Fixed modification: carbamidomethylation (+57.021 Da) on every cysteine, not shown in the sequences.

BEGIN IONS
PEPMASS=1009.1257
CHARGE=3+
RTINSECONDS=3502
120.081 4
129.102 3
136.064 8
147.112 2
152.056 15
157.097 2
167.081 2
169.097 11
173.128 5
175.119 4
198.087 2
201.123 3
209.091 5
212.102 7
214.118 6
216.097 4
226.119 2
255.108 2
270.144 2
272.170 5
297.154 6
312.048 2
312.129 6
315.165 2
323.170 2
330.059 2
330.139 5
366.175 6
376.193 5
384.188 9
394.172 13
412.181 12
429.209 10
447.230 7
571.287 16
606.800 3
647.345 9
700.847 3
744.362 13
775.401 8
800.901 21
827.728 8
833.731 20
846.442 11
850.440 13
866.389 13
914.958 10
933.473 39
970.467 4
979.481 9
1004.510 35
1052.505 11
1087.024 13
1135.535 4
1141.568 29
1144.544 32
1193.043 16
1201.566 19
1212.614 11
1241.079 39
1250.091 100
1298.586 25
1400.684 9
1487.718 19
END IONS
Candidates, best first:
  VGGTNPNGGS[+79.9663]FEEVLSSTAHASAQSLAGGSR (confidence 99%)
Modified residues: phosphorylation on S10
Molecular formula: C121H194N39O50P
Error: -0.7 ppm
Protein's organism: Homo sapiens
Neutral mass: 3024.355 Da
Order taken from the database: V1-G2, P6-F11, S17-T18, S25-L26, G28-S30
Ions assigned: 120.081 is Imm-F, 129.102 is a2, 157.097 is b2, 173.128 is int(LS-CO), 175.119 is y1, 198.087 is int(TN-H2O), 201.123 is int(LS), 212.102 is int(NP), 214.118 is b3, 216.097 is int(TN), 297.154 is b4-H2O, 315.165 is b4, 330.139 is int(GGTN), 376.193 is y4, 412.181 is b5-NH3, 429.209 is b5, 447.230 is y5, 571.287 is y12++, 606.800 is y13++, 647.345 is y7, 700.847 is y15++, 744.362 is y16++, 775.401 is y8, 800.901 is y17++, 846.442 is y9, 850.440 is y18++, 914.958 is y19++, 933.473 is y10, 970.467 is y20-H2O++, 979.481 is y20++, 1004.510 is y11, 1141.568 is y12, 1144.544 is y24-H3PO4++, 1201.566 is y25-H3PO4++, 1212.614 is y13, 1241.079 is b26-H3PO4++, 1250.091 is y26-H3PO4++, 1400.684 is y15, 1487.718 is y16

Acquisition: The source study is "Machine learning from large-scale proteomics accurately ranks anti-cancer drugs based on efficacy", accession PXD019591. organism=Homo sapiens. Experimental condition: material: cancer cell line. The digestion used trypsin. Mass spectrometer: Q Exactive Plus.